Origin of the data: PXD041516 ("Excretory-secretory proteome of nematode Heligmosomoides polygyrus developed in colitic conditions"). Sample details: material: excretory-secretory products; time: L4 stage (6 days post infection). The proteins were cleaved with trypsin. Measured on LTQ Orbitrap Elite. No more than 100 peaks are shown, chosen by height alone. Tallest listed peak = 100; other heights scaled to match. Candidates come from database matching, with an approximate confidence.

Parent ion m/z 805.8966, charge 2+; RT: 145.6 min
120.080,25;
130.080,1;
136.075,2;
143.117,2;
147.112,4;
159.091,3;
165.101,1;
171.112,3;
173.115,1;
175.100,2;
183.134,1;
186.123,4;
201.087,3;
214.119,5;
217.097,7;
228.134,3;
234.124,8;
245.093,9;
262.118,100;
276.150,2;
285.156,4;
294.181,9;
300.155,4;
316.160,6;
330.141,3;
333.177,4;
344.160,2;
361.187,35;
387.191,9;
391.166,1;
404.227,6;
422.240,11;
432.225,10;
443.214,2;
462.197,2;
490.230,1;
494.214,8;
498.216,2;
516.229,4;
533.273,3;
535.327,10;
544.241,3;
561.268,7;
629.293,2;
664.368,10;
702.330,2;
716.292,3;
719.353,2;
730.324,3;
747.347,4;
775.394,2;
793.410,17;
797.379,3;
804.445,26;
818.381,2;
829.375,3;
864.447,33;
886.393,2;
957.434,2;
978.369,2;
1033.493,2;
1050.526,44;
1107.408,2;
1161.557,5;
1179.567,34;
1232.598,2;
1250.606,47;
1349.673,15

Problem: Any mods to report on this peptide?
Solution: No, none.

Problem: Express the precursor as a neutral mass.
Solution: Neutral mass = 2 × (m/z − 1.00728) = 1609.779 Da.

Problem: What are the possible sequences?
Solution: {"FNVAEWAEELQFK": 0.99}

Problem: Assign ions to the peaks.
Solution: 120.080: F immonium; 143.117: internal-VA-CO; 147.112: y1+; 159.091: W immonium; 171.112: internal-VA; 186.123: internal-NV-CO; 201.087: internal-AE; 214.119: internal-NV; 234.124: a2+; 245.093: b2-NH3+; 262.118: b2+; 285.156: internal-NVA; 294.181: y2+; 300.155: internal-VAE; 344.160: b3-NH3+; 361.187: b3+; 404.227: y3-H2O+; 422.240: y3+; 432.225: b4+; 443.214: internal-AEEL; 533.273: a5+; 535.327: y4+; 544.241: b5-NH3+; 561.268: b5+; 664.368: y5+; 719.353: a6+; 730.324: b6-NH3+; 747.347: b6+; 775.394: y6-H2O+; 793.410: y6+; 797.379: precursor-NH3++; 818.381: b7+; 864.447: y7+; 1033.493: y8-NH3+; 1050.526: y8+; 1161.557: y9-H2O+; 1179.567: y9+; 1232.598: y10-H2O+; 1250.606: y10+; 1349.673: y11+